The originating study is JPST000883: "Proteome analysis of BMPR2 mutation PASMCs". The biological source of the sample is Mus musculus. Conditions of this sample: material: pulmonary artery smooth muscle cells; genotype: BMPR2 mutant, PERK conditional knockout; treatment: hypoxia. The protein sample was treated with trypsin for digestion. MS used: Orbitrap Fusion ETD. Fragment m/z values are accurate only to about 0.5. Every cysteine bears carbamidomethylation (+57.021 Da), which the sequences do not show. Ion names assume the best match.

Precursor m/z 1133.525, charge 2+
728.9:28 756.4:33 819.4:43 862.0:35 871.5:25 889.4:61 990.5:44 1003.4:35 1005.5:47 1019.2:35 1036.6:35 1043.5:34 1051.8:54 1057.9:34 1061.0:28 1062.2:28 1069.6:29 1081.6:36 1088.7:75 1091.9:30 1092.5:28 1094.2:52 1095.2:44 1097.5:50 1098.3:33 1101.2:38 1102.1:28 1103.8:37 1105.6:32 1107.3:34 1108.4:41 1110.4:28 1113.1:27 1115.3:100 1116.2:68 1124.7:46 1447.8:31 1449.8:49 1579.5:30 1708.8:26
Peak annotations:
990.5	y8
1105.6	y9
1124.7	p-18^2
Putative peptide: EGKEDEASTDVDEKPKETMK
Probability correct: 60%
Other possibilities: none found
Neutral mass: 2265.035 Da